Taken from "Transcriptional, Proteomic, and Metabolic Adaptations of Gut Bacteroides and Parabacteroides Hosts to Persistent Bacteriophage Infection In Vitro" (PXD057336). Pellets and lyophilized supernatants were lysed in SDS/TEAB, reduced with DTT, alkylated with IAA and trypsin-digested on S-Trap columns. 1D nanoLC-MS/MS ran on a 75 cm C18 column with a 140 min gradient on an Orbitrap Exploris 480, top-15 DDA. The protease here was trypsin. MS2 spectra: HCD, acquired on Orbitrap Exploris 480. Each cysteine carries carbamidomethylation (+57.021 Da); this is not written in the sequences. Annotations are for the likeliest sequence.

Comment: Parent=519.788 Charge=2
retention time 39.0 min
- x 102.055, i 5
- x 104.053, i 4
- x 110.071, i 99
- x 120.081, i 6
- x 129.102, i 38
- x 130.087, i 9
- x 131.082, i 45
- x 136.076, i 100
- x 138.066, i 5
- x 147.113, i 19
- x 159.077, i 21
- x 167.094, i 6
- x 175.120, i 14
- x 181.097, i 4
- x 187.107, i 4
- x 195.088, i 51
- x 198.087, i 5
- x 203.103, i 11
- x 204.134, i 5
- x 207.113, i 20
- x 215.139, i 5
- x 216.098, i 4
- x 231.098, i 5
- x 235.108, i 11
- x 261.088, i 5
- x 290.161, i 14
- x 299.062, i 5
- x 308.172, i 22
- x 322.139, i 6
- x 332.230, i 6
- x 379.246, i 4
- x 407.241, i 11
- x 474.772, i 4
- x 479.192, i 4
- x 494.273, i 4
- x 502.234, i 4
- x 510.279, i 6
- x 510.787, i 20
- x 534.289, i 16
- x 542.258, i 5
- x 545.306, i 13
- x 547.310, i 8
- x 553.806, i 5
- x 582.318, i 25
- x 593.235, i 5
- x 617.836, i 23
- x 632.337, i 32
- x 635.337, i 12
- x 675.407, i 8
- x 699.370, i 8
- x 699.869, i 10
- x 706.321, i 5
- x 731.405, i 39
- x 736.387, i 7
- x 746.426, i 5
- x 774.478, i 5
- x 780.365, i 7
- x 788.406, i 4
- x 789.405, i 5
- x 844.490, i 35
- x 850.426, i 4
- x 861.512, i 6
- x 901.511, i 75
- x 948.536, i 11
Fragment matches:
imm(H): 110.071
y9: 901.511
b2: 195.088
y7: 731.405
y8: 844.490
y6: 632.337
b3: 308.172
precursor-H2O 2+: 510.787
b3-H2O: 290.161
y1: 175.120
y5: 545.306
b4: 407.241
a2: 167.094
b5: 494.273
internal-VS: 187.107
a4: 379.246
Proposed peptide: HGLVSPSSVR
Confidence: almost certain, 99%
PTMs: none
Matched intensity: 45%
Neutral mass: 1037.561 Da
Apparently also in the isolation window: NPM(ox)AYLNTTSDKGK (3+, m/z 519.25): y1 147.113, y2 204.134, y3 332.230, y5 534.289, b5 593.235, y6 635.337, b6 706.321, y7 736.387, y8 850.426